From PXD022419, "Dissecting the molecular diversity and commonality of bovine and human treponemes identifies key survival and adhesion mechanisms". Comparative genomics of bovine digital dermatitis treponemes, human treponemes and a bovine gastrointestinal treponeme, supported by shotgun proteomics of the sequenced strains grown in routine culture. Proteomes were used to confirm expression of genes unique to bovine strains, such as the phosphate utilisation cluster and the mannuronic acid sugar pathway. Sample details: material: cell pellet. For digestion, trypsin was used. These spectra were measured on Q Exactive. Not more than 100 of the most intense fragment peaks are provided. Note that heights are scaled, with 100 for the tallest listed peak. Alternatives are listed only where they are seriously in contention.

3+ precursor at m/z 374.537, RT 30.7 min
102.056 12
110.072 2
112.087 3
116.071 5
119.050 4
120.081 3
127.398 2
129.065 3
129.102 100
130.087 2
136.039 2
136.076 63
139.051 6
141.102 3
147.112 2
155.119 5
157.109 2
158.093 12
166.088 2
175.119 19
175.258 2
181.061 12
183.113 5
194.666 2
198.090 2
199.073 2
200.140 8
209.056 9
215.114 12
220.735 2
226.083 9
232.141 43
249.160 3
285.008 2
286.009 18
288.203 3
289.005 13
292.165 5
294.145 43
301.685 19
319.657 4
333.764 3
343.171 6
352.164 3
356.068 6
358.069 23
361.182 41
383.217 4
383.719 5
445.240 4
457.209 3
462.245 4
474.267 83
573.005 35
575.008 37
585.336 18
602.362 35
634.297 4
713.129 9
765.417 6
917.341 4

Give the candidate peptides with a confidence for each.
ENIYKLEGR - secure, 99%

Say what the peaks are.
474.267 -> y4, 136.076 -> Imm-Y, 232.141 -> y2, 361.182 -> y3, 602.362 -> y5, 301.685 -> y5++, 175.119 -> y1, 585.336 -> y5-NH3, 158.093 -> y1-NH3, 102.056 -> a1, 215.114 -> y2-NH3, 226.083 -> b2-H2O, 343.171 -> y3-H2O, 292.165 -> int. YK, 383.217 -> y6++, 112.087 -> Imm-R-NH3, 157.109 -> y1-H2O

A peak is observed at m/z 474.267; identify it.
m/z 474.267 corresponds to y4, i.e. the last 4 residues (LEGR), charge 1+.

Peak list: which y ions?
y1, y2, y3, y4, y5 and y6.

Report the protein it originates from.
Xanthine permease (HMPREF9195_00174, A0AA87NTC7, Treponema medium), residues 6 to 14.